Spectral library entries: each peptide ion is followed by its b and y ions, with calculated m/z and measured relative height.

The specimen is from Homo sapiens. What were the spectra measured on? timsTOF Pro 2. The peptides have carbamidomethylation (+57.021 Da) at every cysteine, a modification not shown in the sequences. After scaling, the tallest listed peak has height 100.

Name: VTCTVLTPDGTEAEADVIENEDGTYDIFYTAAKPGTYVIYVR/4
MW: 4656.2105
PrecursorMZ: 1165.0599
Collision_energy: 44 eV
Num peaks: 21
462.202 84 b4
561.270 58 b5
598.345 48 y10(2+)
649.403 27 y5
674.354 41 b6
775.402 69 b7
874.972 100 y15(2+)
931.514 51 y16(2+)
987.482 72 b9
1044.503 64 b10
1067.588 26 y9
1121.083 57 y19(2+)
1149.594 55 y20(2+)
1207.107 13 y21(2+)
1271.629 34 y22(2+)
1274.593 49 b12
1328.650 33 y23(2+)
1393.171 12 y24(2+)
1449.714 59 y25(2+)
1499.248 12 y26(2+)
1592.280 74 y28(2+)

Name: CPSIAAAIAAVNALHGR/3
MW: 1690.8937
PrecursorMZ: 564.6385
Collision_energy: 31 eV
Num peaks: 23
258.091 35 b2
334.185 32 y6(2+)
345.123 49 b3
369.199 36 y3
419.238 46 y8(2+)
458.207 11 b4
482.283 47 y4
511.299 100 y10(2+)
529.244 47 b5
553.320 28 y5
600.281 53 b6
617.854 8 y13(2+)
667.363 83 y6
671.318 75 b7
766.432 40 y7
766.439 34 y16(2+)
784.402 65 b8
837.469 21 y8
855.439 36 b9
908.506 49 y9
926.476 21 b10
1092.627 28 y11
1234.702 8 y13

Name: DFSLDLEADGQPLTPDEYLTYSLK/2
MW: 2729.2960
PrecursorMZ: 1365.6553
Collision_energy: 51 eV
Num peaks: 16
347.229 17 y3
510.292 100 y4
578.246 40 b5
691.330 12 b6
891.409 12 b8
1006.436 50 b9
1063.458 44 b10
1191.516 62 b11
1228.610 46 y10
1288.569 30 b12
1329.657 42 y11
1401.653 14 b13
1442.741 13 y12
1502.701 14 b14
1539.794 31 y13
1667.853 26 y14

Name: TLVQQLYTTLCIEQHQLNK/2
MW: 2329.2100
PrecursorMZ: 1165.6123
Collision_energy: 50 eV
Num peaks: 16
261.156 100 y2
314.207 48 b3
442.266 36 b4
502.298 44 y4
570.325 85 b5
639.357 53 y5
683.409 32 b6
767.416 27 y6
846.472 64 b7
947.520 28 b8
1009.543 31 y8
1169.573 12 y9
1282.657 12 y10
1383.705 27 y11
1484.753 40 y12
1647.816 39 y13

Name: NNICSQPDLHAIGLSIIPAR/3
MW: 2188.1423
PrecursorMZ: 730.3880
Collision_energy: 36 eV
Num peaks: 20
229.093 57 b2
246.156 100 y2
342.177 68 b3
343.209 36 y3
385.250 37 y7(2+)
456.293 21 y4
502.208 9 b4
569.377 46 y5
574.351 39 y11(2+)
625.783 23 b11(2+)
630.893 22 y12(2+)
656.409 11 y6
736.933 25 y14(2+)
769.493 62 y7
826.515 52 y8
844.478 9 y16(2+)
924.493 21 y17(2+)
939.599 9 y9
1010.636 19 y10
1147.695 10 y11

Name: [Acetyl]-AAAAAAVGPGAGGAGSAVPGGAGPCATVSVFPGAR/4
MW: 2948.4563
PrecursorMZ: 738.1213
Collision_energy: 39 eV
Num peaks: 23
246.156 53 y2
256.129 58 b3
303.178 28 y3
327.166 68 b4
398.203 82 b5
400.230 73 y4
469.241 89 b6
547.299 100 y5
568.309 45 b7
625.330 24 b8
631.322 20 y12(2+)
646.367 50 y6
733.399 91 y7
752.372 10 y16(2+)
800.899 34 y17(2+)
832.468 8 y8
933.515 20 y9
1004.552 8 y10
1261.636 22 y12
1318.657 31 y13
1446.716 8 y15
1503.755 26 b20
1600.790 17 y17

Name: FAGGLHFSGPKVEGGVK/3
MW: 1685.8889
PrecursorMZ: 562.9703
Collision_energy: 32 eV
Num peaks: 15
246.181 24 y2
360.224 58 y4
489.267 12 y5
583.299 45 b6
588.335 71 y6
621.336 100 y12(2+)
734.899 38 y15(2+)
770.418 15 y16(2+)
770.899 27 b16(2+)
813.483 33 y8
817.399 50 b8
870.504 49 y9
957.536 10 y10
1104.605 11 y11
1241.664 13 y12

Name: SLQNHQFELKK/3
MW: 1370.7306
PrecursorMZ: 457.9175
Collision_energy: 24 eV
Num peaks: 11
275.208 100 y2
388.292 57 y3
465.264 91 y7(2+)
522.285 82 y8(2+)
580.284 37 b5
586.315 98 y9(2+)
642.857 85 y10(2+)
664.403 33 y5
792.461 36 y6
855.411 58 b7
929.520 16 y7

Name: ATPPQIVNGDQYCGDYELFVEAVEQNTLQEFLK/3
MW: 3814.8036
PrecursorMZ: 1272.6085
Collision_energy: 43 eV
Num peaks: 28
407.265 100 y3
536.308 48 y4
608.340 25 b6
625.325 22 y10(2+)
664.366 67 y5
707.409 25 b7
710.378 10 y12(2+)
777.451 7 y6
821.452 7 b8
878.498 30 y7
897.967 92 y15(2+)
992.541 60 y8
993.500 25 b10
1120.600 7 y9
1121.559 15 b11
1249.642 34 y10
1266.602 29 y21(2+)
1284.622 14 b12
1348.133 33 y22(2+)
1348.711 42 y11
1419.748 44 y12
1444.653 14 b13
1469.676 28 y24(2+)
1548.790 35 y13
1555.208 32 y26(2+)
1604.743 33 y27(2+)
1616.701 31 b15
1647.859 33 y14